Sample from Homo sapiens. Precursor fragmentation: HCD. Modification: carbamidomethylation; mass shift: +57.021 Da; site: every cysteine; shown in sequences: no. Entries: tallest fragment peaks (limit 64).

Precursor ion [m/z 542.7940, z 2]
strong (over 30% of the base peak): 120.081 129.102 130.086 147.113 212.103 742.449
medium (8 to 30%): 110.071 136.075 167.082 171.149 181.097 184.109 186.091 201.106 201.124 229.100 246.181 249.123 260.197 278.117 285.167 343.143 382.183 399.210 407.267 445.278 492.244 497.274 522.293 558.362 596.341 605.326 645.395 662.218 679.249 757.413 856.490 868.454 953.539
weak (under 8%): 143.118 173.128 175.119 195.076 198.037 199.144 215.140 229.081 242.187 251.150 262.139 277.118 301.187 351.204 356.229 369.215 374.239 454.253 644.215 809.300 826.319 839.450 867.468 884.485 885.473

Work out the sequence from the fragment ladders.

Taking the precursor at m/z 542.7940 with its charge of 2+, we get a neutral mass of 1083.573 Da.

The y-ion series, read from the C-terminus, with a start of 19.018 (water plus a proton):
y1 147.113: +128.095 = K
y2 246.181: +99.068 = V
y3 374.239: +128.058 = Q
y4 445.278: +71.039 = A
y5 558.362: +113.084 = L/I
y6 645.395: +87.033 = S
y7 742.449: +97.054 = P
y8 856.490: +114.041 = N
y9 953.539: +97.049 = P
The last y ion falls 131.04 short of MH+, which corresponds to M

The b-ion series, read from the N-terminus, with a start of 1.007 (one proton):
b2 229.100: +228.093 = a mass that would fit D + L/I, or E + V, or M + P, or N + N
b3 343.143: +114.043 = N

Peptide match MPNPSLAQVK; calc. mass 1083.575 Da. The steps do not tell L from I, so the letters chosen there are not shown by the ladders.

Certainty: 99%
Explained peaks: y1-H2O 129.102; y1-NH3 130.086; y1 147.113; a2 201.106; b2 229.100; y2 246.181; b3 343.143; y3-H2O 356.229; internal PSLA 369.215; y3 374.239; y4 445.278; internal PSLAQ 497.274; y5 558.362; internal PSLAQV 596.341; y6 645.395; y7 742.449; y8 856.490; y9 953.539